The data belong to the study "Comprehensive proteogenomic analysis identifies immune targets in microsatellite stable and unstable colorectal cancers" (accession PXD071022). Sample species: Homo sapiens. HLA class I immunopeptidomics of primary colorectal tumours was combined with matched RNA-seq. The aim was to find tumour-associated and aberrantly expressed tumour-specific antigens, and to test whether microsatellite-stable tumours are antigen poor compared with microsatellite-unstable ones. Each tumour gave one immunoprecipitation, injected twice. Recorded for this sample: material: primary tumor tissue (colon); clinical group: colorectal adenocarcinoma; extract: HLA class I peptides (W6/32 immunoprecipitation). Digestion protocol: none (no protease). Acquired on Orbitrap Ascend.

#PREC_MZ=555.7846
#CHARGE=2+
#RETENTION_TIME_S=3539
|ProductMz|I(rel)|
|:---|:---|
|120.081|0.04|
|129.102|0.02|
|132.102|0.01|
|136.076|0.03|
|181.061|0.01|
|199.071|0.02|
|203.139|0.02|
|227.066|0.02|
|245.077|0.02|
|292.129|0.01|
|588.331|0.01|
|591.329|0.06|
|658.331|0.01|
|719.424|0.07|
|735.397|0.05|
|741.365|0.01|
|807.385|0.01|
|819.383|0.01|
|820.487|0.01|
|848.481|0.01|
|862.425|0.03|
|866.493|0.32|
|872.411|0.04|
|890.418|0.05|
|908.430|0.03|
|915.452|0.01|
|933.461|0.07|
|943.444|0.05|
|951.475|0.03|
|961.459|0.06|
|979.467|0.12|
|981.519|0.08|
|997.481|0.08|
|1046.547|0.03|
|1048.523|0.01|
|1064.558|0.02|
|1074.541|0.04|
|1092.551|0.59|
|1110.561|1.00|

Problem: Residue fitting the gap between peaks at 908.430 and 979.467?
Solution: For a gap of 71.037, the match is alanine (A), with residue mass 71.037.

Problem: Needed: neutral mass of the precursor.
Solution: A neutral mass of 1109.555 Da follows from (m/z − 1.00728) × 2.

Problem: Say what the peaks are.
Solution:
132.10 → y1
203.14 → y2
591.33 → y5
719.42 → y6
866.49 → y7
981.52 → y8
245.08 → b2
807.39 → b6
908.43 → b7
979.47 → b8
848.48 → y7-H2O
227.07 → b2-H2O
658.33 → b5-H2O
890.42 → b7-H2O
961.46 → b8-H2O
951.48 → a8
1110.56 → prec
120.08 → F immonium

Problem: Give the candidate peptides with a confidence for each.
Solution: EDFKRMTAL
Assignment confidence: high
Could also be: nothing close

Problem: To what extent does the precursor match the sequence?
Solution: The error is +0.6 ppm relative to the theoretical m/z of 555.7842.